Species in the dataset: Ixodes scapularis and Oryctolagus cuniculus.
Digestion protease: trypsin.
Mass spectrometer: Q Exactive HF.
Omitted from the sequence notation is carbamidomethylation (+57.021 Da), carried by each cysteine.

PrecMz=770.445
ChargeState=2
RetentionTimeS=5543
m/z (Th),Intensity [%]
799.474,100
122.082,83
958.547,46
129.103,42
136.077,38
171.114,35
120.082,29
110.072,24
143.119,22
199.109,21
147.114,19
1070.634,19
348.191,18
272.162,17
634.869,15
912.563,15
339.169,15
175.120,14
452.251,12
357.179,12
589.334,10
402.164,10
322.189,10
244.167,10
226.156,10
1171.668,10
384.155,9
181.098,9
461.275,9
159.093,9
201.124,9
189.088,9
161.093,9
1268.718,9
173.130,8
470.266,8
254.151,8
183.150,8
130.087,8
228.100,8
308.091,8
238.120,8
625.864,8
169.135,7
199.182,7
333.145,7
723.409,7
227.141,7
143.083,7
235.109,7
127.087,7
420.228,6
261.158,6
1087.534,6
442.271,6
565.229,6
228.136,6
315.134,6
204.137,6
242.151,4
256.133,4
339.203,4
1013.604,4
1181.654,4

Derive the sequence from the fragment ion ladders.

At charge 2+, a precursor m/z of 770.445 gives a neutral mass of 1538.875 Da.

From the C-terminus, the y series, with water plus one proton (19.018) as its origin:
y1 147.114: +128.096 = K
y2 204.137: +57.023 = G
y3 261.158: +57.021 = G
y4 348.191: +87.033 = S
y5 461.275: +113.084 = L/I
y(n) 589.334: +128.059 = a mass that would fit Q, or A + G
y(n) 799.474: +210.140 = a mass that would fit L/I + P
y(n) 912.563: +113.089 = L/I
y(n) 1013.604: +101.041 = T
y(n) 1070.634: +57.030 = G
y(n) 1171.668: +101.034 = T
y(n) 1268.718: +97.050 = P
Mass difference, last y ion to MH+: 271.16 = a gap (residues unknown)

b ladder (N-terminus first), start = proton (1.007):
b2 171.114: +170.107 = a mass that would fit A + V, or G + L/I
b3 272.162: +101.048 = T
b5 470.266: +198.104 = a mass that would fit P + T

Result: [gap 170.107]TPTGTL[gap 210.140][gap 128.059]LSGGK, incomplete where a mass is shown. I and L are not distinguished.

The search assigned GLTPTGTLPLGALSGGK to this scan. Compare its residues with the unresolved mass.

170.107 = GL (calculated 170.106)
210.140 = PL (calculated 210.137)
128.059 = GA (calculated 128.059)
Total: 1538.867 Da calculated, 1538.875 Da from the precursor.

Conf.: 0.99
Explained peaks: 129.103 y1-H2O, 130.087 y1-NH3, 143.119 a2, 147.114 y1, 171.114 b2, 173.130 int LS-CO, 181.098 int TP-H2O, 199.109 int TP, 201.124 int LS, 204.137 y2, 238.120 int PTG-H2O, 242.151 int LGA, 244.167 a3, 254.151 b3-H2O, 256.133 int PTG, 261.158 y3, 272.162 b3, 339.203 int PLGA, 348.191 y4, 357.179 int TPTG, 442.271 a5, 452.251 b5-H2O, 461.275 y5, 470.266 b5, 589.334 y7, 625.864 y14-H2O 2+, 634.869 y14 2+, 723.409 b8-H2O, 799.474 y9, 912.563 y10, 1013.604 y11, 1070.634 y12, 1171.668 y13, 1268.718 y14